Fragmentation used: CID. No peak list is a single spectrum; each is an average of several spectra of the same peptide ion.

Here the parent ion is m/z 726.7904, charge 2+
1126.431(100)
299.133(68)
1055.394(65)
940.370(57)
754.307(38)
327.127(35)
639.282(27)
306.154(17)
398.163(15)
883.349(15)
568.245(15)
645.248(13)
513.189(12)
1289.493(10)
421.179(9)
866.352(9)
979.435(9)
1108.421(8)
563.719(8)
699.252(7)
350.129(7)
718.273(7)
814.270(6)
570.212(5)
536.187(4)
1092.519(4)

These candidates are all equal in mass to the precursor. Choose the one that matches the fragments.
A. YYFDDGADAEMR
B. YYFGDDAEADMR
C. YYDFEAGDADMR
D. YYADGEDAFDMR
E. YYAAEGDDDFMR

The answer is D, YYADGEDAFDMR. The counts of b and y ions that match are 6 for A, 7 for B, 8 for C, 18 for D and 9 for E.

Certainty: almost certain
Annotated peaks: y2+ (306.154), y3+ (421.179), y4+ (568.245), y5+ (639.282), y6+ (754.307), y7+ (883.349), y8+ (940.370), y9+ (1055.394), y10+ (1126.431), y10++ (563.719), y11+ (1289.493), y11++ (645.248), b2+ (327.127), b3+ (398.163), b4+ (513.189), b5+ (570.212), b6+ (699.252), b7+ (814.270), y10-H2O+ (1108.421), a2+ (299.133), precursor-NH3++ (718.273), internal YAD (350.129)